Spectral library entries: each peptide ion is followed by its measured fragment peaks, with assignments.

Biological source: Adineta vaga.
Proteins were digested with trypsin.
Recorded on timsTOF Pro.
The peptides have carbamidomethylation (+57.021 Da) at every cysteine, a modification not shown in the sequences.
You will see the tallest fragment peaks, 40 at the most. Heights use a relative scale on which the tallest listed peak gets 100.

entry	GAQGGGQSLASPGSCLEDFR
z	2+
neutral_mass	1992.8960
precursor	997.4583
MZ	rel_int	assignment
300.129	9	internal QGGG
322.190	31	y(2)
382.210	7
428.192	10	b(6)
437.215	8	y(3)
445.212	6
500.253	6
538.233	12	b(7)-H2O
556.253	26	b(7)
566.255	14	y(4)
625.265	14	b(8)-H2O
643.284	12	b(8)
679.345	20	y(5)
738.350	17	b(9)-H2O
756.368	42	b(9)
799.412	9	a(10)
809.389	20	b(10)-H2O
810.382	20	b(10)-NH3
811.374	6
827.406	52	b(10)
828.379	6
839.371	13	y(6)
869.404	20	y(17)(2+)
896.426	22	b(11)-H2O
897.417	23	b(11)-NH3
898.406	9
914.436	53	b(11)
915.413	7
916.425	12
917.442	5
933.424	16	y(18)(2+)
974.927	6
979.950	6
988.452	6	prec-H2O(2+)
988.947	31	prec-NH3(2+)
999.423	6
1080.479	100	y(9)
1167.512	52	y(10)
1238.540	29	y(11)
1438.664	10	y(13)
Reliability: 99%

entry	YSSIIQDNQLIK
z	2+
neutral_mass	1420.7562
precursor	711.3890
MZ	rel_int	assignment
223.108	8	a(2)
260.197	9	y(2)
270.142	8
302.115	7
320.124	47	b(3)-H2O
338.137	19	b(3)
405.216	15
423.228	15	a(4)
433.209	34	b(4)-H2O
451.219	15	b(4)
469.170	9
471.219	16	internal IQDN
486.191	7
486.282	7	y(8)(2+)
529.291	8
546.290	12	b(5)-H2O
577.334	11	y(10)-H2O(2+)
599.277	9
615.384	26	y(5)
661.028	7
702.369	11
702.881	8	prec-NH3(2+)
703.348	8
713.367	37
730.412	57	y(6)
758.446	10
821.421	9
841.441	30	y(7)-NH3
856.442	7
858.468	99	y(7)
860.468	15
926.482	27
954.525	6	y(8)-NH3
971.551	100	y(8)
985.479	11
992.567	6
1085.633	7
1171.663	16	y(10)
1258.709	7	y(11)
1259.705	8	y(11)+i
Reliability: 99%

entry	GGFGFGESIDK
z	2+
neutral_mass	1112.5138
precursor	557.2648
MZ	rel_int	assignment
262.118	6	b(3)
262.139	7	y(2)
274.102	3	internal GES
291.144	4	a(4)
316.150	3	y(6)-NH3(2+)
319.140	7	b(4)
364.167	7
375.224	10	y(3)
403.159	2
420.207	4
421.180	6
427.218	3
438.215	9
451.231	3
462.256	15	y(4)
499.762	2
500.250	7
502.217	5
527.755	2
538.226	2
545.275	4
548.262	15	prec-H2O(2+)
563.284	3
573.282	7	y(5)-H2O
591.299	14	y(5)
624.277	2
630.298	3
631.309	4
648.293	3
648.321	82	y(6)
688.295	2
706.304	5
764.397	4
795.387	45	y(7)
817.369	2
834.390	7
835.406	5
852.411	100	y(8)
854.394	4
999.481	4	y(9)
Reliability: 99%

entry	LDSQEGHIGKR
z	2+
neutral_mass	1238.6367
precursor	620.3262
MZ	rel_int	assignment
334.204	14	y(6)(2+)
356.171	24
360.236	29	y(3)
410.176	13
473.319	36	y(4)
477.729	17
479.746	13
497.266	13	y(9)-H2O(2+)
497.754	15	y(9)-NH3(2+)
498.257	26
506.272	49	y(9)(2+)
511.751	14
531.286	19
537.261	13
546.262	15
563.783	26	y(10)(2+)
564.289	44
568.293	21
591.303	15
594.306	14
596.815	17
598.292	14
605.309	15
610.382	33	y(5)
611.319	28	prec-H2O(2+)
611.821	31	prec-NH3(2+)
612.274	13
612.341	14
613.819	22
630.272	25	b(6)
667.397	100	y(6)
713.396	13
749.323	16	b(7)-H2O
767.333	15	b(7)
774.411	22
796.443	73	y(7)
842.363	20
994.508	20	y(9)-NH3
1011.544	29	y(9)
1126.558	16	y(10)
Reliability: 99%

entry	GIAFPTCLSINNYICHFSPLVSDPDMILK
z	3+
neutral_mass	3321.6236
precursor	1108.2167
MZ	rel_int	assignment
242.152	46	b(3)
344.198	13
361.225	66	a(4)
389.221	84	b(4)
486.273	11	b(5)
504.323	9	y(4)
587.318	16	b(6)
614.838	9
690.329	10
716.399	60	y(6)
747.346	35	b(7)
799.923	11	y(14)(2+)
810.868	12
831.427	8	y(7)
854.380	10
860.435	31	b(8)
879.929	19	y(15)(2+)
918.460	21	y(8)
978.811	74
1004.973	9	b(17)(2+)
1027.834	60	y(26)(3+)
1048.495	17	b(18)(2+)
1051.512	40	y(27)(3+)
1102.197	8	prec-H2O(3+)
1102.542	37	prec-NH3(3+)
1132.045	19	y(19)(2+)
1188.590	11	y(20)(2+)
1189.593	17
1203.595	8
1204.090	16
1227.657	22	y(11)
1228.677	10
1232.105	37	y(21)(2+)
1288.647	16	b(12)
1289.646	27
1304.616	11
1305.148	8
1368.670	15	y(23)(2+)
1419.181	9	y(24)(2+)
1467.710	100	y(25)(2+)
Reliability: 99%